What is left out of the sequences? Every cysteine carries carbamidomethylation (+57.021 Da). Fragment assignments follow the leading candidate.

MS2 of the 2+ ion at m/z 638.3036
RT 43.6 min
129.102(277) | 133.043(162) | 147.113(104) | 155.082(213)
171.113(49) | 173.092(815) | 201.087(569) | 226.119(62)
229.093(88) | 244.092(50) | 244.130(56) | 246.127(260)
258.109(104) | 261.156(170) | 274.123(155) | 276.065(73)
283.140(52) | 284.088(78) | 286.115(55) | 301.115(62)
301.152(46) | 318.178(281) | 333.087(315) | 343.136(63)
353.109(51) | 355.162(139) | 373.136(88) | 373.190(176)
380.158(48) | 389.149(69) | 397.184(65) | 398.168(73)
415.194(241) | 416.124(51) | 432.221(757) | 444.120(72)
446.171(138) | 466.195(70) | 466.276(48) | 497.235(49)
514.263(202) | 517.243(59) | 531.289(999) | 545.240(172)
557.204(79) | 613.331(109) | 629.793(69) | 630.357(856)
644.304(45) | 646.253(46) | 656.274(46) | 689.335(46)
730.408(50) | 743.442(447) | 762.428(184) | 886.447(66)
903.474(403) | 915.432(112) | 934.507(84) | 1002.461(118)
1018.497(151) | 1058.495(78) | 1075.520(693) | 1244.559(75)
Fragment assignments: 129.102 = y1-H2O | 133.043 = immonium C(cam) | 147.113 = y1 | 173.092 = a2 | 201.087 = b2 | 244.130 = y2-NH3 | 246.127 = CL-CO internal | 258.109 = b3 | 261.156 = y2 | 274.123 = CL internal | 276.065 = DC internal | 286.115 = NGN internal | 301.152 = y3-NH3 | 318.178 = y3 | 333.087 = GDC internal | 373.136 = b4 | 373.190 = CLV internal | 389.149 = DCL internal | 415.194 = y4-NH3 | 432.221 = y4 | 446.171 = GDCL internal | 514.263 = y5-NH3 | 531.289 = y5 | 613.331 = y6-NH3 | 629.793 = p-NH3^2+ | 630.357 = y6 | 646.253 = b6 | 743.442 = y7 | 886.447 = y8-NH3 | 903.474 = y8 | 1018.497 = y9 | 1058.495 = y10-NH3 | 1075.520 = y10
Assignment: AEGDCLVVNGNK (confidence 99%)
PTMs: only the fixed ones; Elemental formula: C51H86N16O20S; Error: +0.1 ppm; Bond coverage: 10 of 11; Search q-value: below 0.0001; From protein: Glyceraldehyde-3-phosphate dehydrogenase (g.26756, A0A1B6H4I5); Neutral mass: 1274.593 Da

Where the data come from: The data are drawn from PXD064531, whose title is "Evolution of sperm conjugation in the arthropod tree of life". Recorded for this sample: organism: Cuerna striata; material: spermatostyles (pooled from several males); extract: SDS-PAGE gel slice, in-gel tryptic digest; fraction: gel slice 4. Protease used: trypsin. Instrument used: Orbitrap Fusion Lumos.